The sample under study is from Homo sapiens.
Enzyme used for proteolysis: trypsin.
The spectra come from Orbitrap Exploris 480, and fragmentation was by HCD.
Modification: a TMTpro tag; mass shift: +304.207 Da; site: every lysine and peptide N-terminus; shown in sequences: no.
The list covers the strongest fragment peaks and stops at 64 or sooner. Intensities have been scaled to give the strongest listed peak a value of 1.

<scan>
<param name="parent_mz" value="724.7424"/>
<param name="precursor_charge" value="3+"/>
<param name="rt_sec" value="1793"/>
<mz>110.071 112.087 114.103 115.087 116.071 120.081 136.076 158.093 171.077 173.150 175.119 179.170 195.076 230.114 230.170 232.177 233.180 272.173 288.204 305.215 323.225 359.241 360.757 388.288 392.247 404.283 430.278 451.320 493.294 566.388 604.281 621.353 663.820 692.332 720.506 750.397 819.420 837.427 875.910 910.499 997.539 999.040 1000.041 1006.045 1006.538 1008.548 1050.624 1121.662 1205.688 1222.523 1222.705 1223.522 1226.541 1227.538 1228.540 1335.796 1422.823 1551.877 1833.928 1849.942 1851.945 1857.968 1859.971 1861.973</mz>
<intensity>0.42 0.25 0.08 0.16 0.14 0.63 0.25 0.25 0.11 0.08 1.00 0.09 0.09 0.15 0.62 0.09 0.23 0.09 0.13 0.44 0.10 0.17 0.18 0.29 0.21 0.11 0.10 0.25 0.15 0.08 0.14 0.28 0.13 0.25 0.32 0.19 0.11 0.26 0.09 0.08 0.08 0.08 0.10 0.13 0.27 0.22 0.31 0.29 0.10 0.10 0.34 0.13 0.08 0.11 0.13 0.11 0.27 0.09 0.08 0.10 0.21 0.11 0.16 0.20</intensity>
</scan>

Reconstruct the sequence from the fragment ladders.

The precursor appears at m/z 724.7424 with charge 3+; its neutral mass is 2171.205 Da.

y ladder as read from the C-terminus, with water plus a proton (19.018) as the base:
y1 175.119: +156.101 = R
y3 720.506: +545.387 = tentatively K(+304.21) + L/I, order unknown
y? 1050.624: +330.118 = a gap, not read here
y? 1121.662: +71.038 = A
y? 1222.705: +101.043 = T
y? 1335.796: +113.091 = L/I
y? 1422.823: +87.027 = S
y? 1551.877: +129.054 = E
What is left from the last y ion to MH+: 620.34 = a gap, not read here

The b ladder begins at 1.007 (a proton) and is read from the N-terminus:
b1 392.247: +391.240 = S with the terminal +304.21
b2 493.294: +101.047 = T
b3 621.353: +128.059 = Q
b4 750.397: +129.044 = E
b5 837.427: +87.030 = S

From these steps alone: STQESLTA{330.118}{545.387}R. Read L as L or I.

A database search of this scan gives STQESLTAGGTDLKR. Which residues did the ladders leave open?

330.118 Da is GGTD, whose residues add up to 330.118.
545.387 Da is LK[TMTpro], whose residues add up to 545.386.
Whole peptide: calculated 2171.204 Da, measured 2171.205.

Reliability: 0.99
Fragment ions: 175.12 is y1 | 720.51 is y3 | 360.76 is y3(2+) | 1050.62 is y7 | 1121.66 is y8 | 1222.71 is y9 | 1335.80 is y10 | 1422.82 is y11 | 1551.88 is y12 | 392.25 is b1 | 493.29 is b2 | 621.35 is b3 | 750.40 is b4 | 837.43 is b5 | 158.09 is y1-NH3 | 1205.69 is y9-NH3 | 819.42 is b5-H2O | 230.11 is internal-TAG | 112.09 is imm. R-NH3 | 305.22 is tag ion